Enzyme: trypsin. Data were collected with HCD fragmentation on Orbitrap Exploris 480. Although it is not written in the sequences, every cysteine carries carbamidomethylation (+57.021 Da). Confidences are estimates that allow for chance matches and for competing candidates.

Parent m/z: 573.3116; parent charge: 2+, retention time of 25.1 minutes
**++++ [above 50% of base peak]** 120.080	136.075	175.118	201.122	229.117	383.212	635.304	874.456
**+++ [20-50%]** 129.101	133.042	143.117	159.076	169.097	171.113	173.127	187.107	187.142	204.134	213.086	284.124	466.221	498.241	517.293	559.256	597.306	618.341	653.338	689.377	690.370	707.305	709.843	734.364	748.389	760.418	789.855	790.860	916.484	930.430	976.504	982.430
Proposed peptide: TGINAATEALGK
Estimated probability: 0.99
Share of listed intensity explained: 26% | Cleavages seen: 7 of 11 | Measured neutral mass: 1144.609 Da
Marked peaks: 204.134 is y2 +GK, 517.293 is y5 +EAL, 618.341 is y6 +T, 689.377 is y7 +A, 760.418 is y8 +A, 874.456 is y9 +N, 159.076 is b2 +TG, 129.101 is y1-H2O, 187.107 is y2-NH3
Looks chimeric with: VDLDGNPCGELEQQHVDHAR/4 at m/z 573.01, with 175.118 is y1, 383.212 is y3, 498.241 is y4, 597.306 is y5, 734.364 is y6